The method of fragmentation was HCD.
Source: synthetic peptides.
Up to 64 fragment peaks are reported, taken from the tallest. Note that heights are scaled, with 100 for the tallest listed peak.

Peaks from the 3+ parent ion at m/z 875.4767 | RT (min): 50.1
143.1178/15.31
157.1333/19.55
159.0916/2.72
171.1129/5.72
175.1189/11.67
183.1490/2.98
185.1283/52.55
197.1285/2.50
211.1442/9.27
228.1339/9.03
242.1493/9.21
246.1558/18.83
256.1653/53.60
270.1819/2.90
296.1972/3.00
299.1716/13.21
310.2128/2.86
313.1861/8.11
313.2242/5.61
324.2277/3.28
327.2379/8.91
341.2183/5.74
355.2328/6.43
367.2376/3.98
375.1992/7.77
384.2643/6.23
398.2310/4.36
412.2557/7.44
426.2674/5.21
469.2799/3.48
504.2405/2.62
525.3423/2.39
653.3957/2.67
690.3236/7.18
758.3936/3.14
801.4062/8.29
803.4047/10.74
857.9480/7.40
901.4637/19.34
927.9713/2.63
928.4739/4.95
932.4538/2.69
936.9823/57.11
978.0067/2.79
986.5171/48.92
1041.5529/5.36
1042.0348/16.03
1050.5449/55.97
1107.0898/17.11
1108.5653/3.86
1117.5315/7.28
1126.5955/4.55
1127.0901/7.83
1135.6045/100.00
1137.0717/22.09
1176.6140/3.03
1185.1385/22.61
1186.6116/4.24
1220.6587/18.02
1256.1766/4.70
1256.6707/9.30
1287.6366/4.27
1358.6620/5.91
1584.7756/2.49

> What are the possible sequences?
LAAVGLQVASLSRAGLGQELWEEAR (prob. 0.99)

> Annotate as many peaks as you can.
  1135.6045 y21++
  936.9823 y17++
  1050.5449 y19++
  256.1653 b3
  185.1283 b2
  986.5171 y18++
  1185.1385 y22++
  157.1333 a2
  901.4637 y16++
  246.1558 y2
  1220.6587 y23++
  1107.0898 y20++
  1042.0348 y19-NH3++
  143.1178 int. AV-CO
  299.1716 int. GLQ
  175.1189 y1
  803.4047 y6
  1256.6707 y24++ 13C
  242.1493 int. LQ
  228.1339 int. QV
  327.2379 a4
  801.4062 y14++
  1127.0901 y21-NH3++
  375.1992 y3
  412.2557 b5
  857.9480 y15++
  1117.5315 y9
  690.3236 y5
  355.2328 b4
  1358.6620 y12
  341.2183 int. LQV
  171.1129 int. AV
  1041.5529 y19-H2O++
  928.4739 y17-NH3++
  1256.1766 y24++
  1126.5955 y21-H2O++
  1287.6366 y11
  1176.6140 y22-NH3++
  270.1819 int. VGL
  978.0067 y18-NH3++
  159.0916 immonium W
  932.4538 y7
  653.3957 b7
  927.9713 y17-H2O++
  504.2405 y4
  1584.7756 y14-NH3
  525.3423 b6

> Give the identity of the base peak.
The peak at m/z 1135.6045 is y21++: the last 21 residues (GLQVASLSRAGLGQELWEEAR), charge 2+.

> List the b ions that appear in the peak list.
b2, b3, b4, b5, b6 and b7.